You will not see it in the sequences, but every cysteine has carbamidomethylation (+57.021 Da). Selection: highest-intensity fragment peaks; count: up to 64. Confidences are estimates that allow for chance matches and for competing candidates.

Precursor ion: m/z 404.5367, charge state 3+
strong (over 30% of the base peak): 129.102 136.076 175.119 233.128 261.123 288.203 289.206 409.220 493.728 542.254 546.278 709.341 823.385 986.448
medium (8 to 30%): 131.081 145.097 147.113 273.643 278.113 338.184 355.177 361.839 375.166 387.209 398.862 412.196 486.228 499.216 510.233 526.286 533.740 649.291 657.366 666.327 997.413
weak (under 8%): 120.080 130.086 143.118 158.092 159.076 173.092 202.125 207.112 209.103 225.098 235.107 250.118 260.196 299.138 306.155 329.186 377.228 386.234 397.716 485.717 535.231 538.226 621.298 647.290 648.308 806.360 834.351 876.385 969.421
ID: KPYNYHAYR - 0.99
Elemental formula: C57H78N16O14
Theoretical neutral mass: 1210.5883 Da
Precursor error: -0.1 ppm
Backbone bonds with an ion: 8 of 8
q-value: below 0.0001
From protein: MACPF domain-containing protein (A0A8C4EN75)
Position in protein: 171-179
Interpreted peaks:
mz,ion
175.119,y1
338.184,y2
409.220,y3
546.278,y4
273.643,y4++
709.341,y5
355.177,y5++
823.385,y6
412.196,y6++
986.448,y7
493.728,y7++
542.254,y8++
361.839,y8+++
666.327,b5
158.092,y1-NH3
806.360,y6-NH3
969.421,y7-NH3
533.740,y8-NH3++
648.308,b5-H2O
398.862,precursor-NH3+++
207.112,internal AY-CO
209.103,internal HA
233.128,internal PY-CO
235.107,internal AY
250.118,internal YN-CO
261.123,internal PY
278.113,internal YN
375.166,internal PYN
535.231,internal YHAY
538.226,internal PYNY
136.076,immonium Y

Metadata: The sample was obtained from Dicentrarchus labrax. Sample details: material: blood serum. The digesting enzyme was trypsin. MS instrument: Orbitrap Exploris 480.